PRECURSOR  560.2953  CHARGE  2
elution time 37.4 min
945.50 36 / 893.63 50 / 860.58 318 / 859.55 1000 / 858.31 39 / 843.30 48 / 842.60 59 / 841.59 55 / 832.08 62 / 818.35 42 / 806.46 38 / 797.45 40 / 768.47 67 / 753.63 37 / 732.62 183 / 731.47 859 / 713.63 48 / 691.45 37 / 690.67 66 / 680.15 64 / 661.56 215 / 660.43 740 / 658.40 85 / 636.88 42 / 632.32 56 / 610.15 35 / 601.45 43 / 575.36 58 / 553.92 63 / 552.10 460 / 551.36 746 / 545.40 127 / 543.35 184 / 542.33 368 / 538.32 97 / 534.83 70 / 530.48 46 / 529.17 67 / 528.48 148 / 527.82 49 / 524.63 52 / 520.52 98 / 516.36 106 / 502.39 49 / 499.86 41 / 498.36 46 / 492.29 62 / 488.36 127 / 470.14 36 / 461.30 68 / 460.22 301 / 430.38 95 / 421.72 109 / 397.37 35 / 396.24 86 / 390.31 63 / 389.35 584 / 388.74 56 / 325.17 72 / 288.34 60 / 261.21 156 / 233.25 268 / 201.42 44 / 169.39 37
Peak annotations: 288.34 (y2 +LR); 389.35 (y3 +T); 488.36 (y4 +V); 545.40 (y5 +G); 660.43 (y6 +N[+0.9840]); 731.47 (y7 +A); 859.55 (y8 +Q); 430.38 (y8²⁺); 261.21 (b2 +M[+15.9949]I); 460.22 (b4 +QA); 575.36 (b5 +N[+0.9840]); 632.32 (b6 +G); 945.50 (b9 +VTL); 528.48 (y5-NH3); 841.59 (y8-H2O); 842.60 (y8-NH3); 233.25 (a2); 551.36 (p-H2O²⁺); 390.31 (y3 13C); 461.30 (b4 13C); 661.56 (y6 13C); 732.62 (y7 13C); 860.58 (y8 13C)
Peptide call: M[+15.9949]IQAN[+0.9840]GVTLR
How sure: 0.99
Close rivals: none
Mods: oxidation on M1 and deamidation on N5; Formula: C46H82N14O16S; Theoretical neutral mass: 1118.5754 Da; Explained intensity: 67%; Cleavages seen: 8 of 9; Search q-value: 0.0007; Protein: ATPase components of ABC transporters with duplicated ATPase domains (SAMN02745229_00952, A0A1M5W8L7); Organism: Butyrivibrio fibrisolvens

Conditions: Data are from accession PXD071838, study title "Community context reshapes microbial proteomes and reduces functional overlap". Digestion was done with trypsin. The method of fragmentation was CID. Fragment tolerance: 0.5 m/z.